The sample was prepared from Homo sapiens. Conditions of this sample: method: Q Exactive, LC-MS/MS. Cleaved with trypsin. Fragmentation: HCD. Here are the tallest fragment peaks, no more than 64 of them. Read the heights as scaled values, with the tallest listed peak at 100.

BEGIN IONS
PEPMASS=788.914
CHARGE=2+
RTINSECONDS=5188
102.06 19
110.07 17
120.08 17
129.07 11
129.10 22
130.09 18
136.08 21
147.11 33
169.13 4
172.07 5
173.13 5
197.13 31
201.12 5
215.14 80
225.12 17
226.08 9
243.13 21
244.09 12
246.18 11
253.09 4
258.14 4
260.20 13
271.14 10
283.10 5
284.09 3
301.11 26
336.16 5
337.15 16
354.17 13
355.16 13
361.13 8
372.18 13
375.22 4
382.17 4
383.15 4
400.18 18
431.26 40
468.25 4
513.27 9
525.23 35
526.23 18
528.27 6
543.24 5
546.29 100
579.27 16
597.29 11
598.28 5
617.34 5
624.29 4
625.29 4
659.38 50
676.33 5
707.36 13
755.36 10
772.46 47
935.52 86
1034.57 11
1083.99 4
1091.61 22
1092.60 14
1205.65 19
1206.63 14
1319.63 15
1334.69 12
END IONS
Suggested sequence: EIENGVYLIN[+0.9840]GQVK
Match probability: 99%
Formula: C70H113N17O24; Matched intensity: 71%; Protein match: Protein odr-4 homolog (ODR4, Q5SWX8); Position in protein: 214-227; Residues whose order the peaks leave open: E1-I2, G11-Q12
Assignments: 546.29: y5+; 935.52: y8+; 215.14: a2+; 659.38: y6+; 772.46: y7+; 431.26: y4+; 525.23: b5-H2O+; 147.11: y1+; 301.11: ENG internal; 129.10: y1-H2O+; 1091.61: y10+; 243.13: b2+; 136.08: imm Y; 102.06: a1+; 1205.65: y11+; 130.09: y1-NH3+; 400.18: ENGV internal; 225.12: b2-H2O+; 354.17: b3-H2O+; 372.18: b3+; 1334.69: y12+; 244.09: EN internal; 246.18: y2+; 1034.57: y9+; 271.14: NGV internal; 226.08: EN-H2O internal; 543.24: b5+; 172.07: NG internal; 283.10: ENG-H2O internal; 625.29: b6-NH3+